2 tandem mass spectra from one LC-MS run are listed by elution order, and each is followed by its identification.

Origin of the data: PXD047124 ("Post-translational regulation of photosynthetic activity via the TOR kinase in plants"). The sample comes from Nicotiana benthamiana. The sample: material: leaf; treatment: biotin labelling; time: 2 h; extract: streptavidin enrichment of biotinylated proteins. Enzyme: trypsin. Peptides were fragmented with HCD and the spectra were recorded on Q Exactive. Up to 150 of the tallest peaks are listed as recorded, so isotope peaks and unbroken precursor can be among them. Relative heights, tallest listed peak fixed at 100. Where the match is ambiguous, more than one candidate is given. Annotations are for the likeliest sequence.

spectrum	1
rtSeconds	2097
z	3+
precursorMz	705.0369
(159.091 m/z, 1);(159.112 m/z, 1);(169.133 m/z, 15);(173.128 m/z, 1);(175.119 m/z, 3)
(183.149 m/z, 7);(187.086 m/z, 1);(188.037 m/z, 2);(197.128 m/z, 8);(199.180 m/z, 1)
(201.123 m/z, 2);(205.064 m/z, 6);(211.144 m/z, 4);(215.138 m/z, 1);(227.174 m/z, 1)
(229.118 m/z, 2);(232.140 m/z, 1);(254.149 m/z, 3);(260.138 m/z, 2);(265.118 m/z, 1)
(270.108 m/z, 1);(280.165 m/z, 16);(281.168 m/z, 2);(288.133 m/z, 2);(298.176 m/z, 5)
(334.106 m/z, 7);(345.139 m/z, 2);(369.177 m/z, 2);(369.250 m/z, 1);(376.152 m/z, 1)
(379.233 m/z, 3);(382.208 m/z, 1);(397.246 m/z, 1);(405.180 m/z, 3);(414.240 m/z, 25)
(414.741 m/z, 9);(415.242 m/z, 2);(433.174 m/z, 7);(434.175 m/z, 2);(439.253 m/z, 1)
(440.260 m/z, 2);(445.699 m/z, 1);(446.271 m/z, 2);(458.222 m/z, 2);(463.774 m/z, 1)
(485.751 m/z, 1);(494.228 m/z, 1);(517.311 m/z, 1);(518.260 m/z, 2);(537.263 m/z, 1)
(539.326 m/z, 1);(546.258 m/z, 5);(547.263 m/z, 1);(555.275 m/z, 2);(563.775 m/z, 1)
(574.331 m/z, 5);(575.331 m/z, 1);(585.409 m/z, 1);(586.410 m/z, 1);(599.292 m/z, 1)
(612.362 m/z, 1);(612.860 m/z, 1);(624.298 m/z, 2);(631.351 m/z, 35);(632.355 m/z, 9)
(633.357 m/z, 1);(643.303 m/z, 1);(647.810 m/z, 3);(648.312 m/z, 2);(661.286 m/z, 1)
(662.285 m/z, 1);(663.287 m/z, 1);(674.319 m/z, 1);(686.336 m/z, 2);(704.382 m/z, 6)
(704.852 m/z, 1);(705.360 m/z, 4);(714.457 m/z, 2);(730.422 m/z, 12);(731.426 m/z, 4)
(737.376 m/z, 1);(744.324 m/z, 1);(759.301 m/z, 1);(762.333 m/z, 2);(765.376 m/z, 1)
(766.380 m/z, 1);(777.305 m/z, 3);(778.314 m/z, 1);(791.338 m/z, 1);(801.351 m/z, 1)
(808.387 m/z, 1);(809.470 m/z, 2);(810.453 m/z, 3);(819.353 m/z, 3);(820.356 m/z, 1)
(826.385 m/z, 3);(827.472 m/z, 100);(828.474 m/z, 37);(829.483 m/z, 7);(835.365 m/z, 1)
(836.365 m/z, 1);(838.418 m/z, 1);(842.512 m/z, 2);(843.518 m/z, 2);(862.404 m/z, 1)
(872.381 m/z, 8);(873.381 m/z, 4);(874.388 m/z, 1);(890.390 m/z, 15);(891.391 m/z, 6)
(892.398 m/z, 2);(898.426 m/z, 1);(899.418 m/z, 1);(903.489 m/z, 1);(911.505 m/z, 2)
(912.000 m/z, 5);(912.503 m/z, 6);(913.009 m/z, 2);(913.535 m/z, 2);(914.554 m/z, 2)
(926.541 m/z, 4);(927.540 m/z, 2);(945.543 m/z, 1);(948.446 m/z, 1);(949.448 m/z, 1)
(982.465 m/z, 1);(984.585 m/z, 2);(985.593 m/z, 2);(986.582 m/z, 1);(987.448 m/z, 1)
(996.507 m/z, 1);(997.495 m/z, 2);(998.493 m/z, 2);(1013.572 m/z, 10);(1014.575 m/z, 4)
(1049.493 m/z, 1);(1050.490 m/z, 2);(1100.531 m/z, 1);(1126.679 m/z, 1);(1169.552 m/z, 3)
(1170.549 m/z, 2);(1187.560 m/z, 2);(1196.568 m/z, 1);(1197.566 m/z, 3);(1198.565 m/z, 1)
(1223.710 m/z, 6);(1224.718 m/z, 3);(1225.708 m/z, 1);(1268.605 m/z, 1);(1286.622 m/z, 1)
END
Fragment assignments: y1 at 175.119, y2 at 232.140, y4 at 446.271, y5 at 517.311, y6 at 574.331, y7 at 631.351, y8 at 730.422, y9 at 827.472, y9^2 at 414.240, y10 at 926.541, y10^2 at 463.774, y11 at 1013.572, y13 at 1223.710, y13^2 at 612.362, b2 at 205.064, b3 at 334.106, b4 at 433.174, b5 at 546.258, b6 at 661.286, b7 at 762.333, b8 at 819.353, b9 at 890.390, b10 at 987.448, b11 at 1100.531, b12 at 1187.560, b13 at 1286.622, y9-17 at 810.453, b3-64 at 270.108, b4-64 at 369.177, b7-18 at 744.324, b8-18 at 801.351, b9-18 at 872.381, b12-18 at 1169.552, a4 at 405.180, a5 at 518.260, int(VP-28) at 169.133, int(IS-28) at 173.128, int(PI-28) at 183.149, int(VP) at 197.128, int(IS) at 201.123, int(PI) at 211.144, int(TL) at 215.138, int(EV) at 229.118, int(PVG) at 254.149, int(PIS-18) at 280.165, int(PIS) at 298.176, int(DTGA) at 345.139, int(M[+15.9949]EV) at 376.152, int(PVGGA) at 382.208, int(PISV) at 397.246, int(PIS-18) M+1 at 281.168, y9^2 M+1 at 414.741, y9^2 M+2 at 415.242, b4 M+1 at 434.175, b5 M+1 at 547.263, y6 M+1 at 575.331, y13^2 M+1 at 612.860, y7 M+1 at 632.355, y7 M+2 at 633.357, y8 M+1 at 731.426, b8 M+1 at 820.356, y9 M+1 at 828.474, y9 M+2 at 829.483, b9-18 M+1 at 873.381, b9-18 M+2 at 874.388, b9 M+1 at 891.391, b9 M+2 at 892.398, y10 M+1 at 927.540, y11 M+1 at 1014.575, b12-18 M+1 at 1170.549, y13 M+1 at 1224.718
Match: GM[+15.9949]EVIDTGAPISVPVGGATLGR
P(correct): 99%
PTMs: oxidation on M2; Error: +0.2 ppm; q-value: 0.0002

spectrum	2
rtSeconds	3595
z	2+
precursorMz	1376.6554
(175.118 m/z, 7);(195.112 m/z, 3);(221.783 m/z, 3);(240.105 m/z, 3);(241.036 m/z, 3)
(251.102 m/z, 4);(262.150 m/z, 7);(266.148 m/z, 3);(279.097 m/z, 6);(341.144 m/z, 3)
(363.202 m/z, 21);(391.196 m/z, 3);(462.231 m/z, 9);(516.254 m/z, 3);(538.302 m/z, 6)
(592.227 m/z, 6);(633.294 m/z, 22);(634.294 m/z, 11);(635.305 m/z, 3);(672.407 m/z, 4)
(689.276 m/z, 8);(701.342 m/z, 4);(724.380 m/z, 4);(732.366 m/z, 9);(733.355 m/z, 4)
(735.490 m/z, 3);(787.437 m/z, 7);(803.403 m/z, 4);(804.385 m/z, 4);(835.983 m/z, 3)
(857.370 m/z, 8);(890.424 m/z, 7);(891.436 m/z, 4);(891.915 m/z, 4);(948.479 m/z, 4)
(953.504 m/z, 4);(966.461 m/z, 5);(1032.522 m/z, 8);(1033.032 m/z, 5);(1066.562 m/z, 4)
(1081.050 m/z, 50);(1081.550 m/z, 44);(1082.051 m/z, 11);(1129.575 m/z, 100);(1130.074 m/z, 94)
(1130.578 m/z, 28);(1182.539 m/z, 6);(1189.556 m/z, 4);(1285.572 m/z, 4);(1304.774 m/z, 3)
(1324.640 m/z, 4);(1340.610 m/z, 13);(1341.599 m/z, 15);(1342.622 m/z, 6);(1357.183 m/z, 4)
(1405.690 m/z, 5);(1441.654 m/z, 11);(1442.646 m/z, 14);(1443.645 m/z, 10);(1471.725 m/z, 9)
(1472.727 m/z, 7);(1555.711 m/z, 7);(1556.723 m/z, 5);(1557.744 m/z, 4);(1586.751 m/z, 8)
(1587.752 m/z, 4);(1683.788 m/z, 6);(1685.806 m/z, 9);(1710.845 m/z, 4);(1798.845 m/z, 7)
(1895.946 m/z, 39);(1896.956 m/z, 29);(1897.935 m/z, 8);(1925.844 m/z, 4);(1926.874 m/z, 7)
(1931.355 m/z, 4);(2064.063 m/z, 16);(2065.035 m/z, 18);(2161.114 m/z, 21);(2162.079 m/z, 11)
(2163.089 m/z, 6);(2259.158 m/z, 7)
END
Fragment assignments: y1 at 175.118, y4 at 538.302, y5 at 724.380, y8 at 1066.562, y10 at 1324.640, y11 at 1471.725, y12 at 1586.751, y13 at 1685.806, y15 at 1895.946, y15^2 at 948.479, y17 at 2064.063, y17^2 at 1032.522, y18 at 2161.114, y18^2 at 1081.050, y19^2 at 1129.575, b2 at 279.097, b5 at 592.227, b6 at 689.276, b8 at 857.370, a2 at 251.102, int(PP) at 195.112, int(PPA) at 266.148, int(PPPA) at 363.202, y17^2 M+1 at 1033.032, y18^2 M+1 at 1081.550, y18^2 M+2 at 1082.051, y19^2 M+1 at 1130.074, y19^2 M+2 at 1130.578, y11 M+1 at 1472.727, y12 M+1 at 1587.752, y15 M+1 at 1896.956
Match: DYTDPPPAPLVDFEELTQWSLYR
P(correct): 99%
PTMs: none; Error: -3.8 ppm; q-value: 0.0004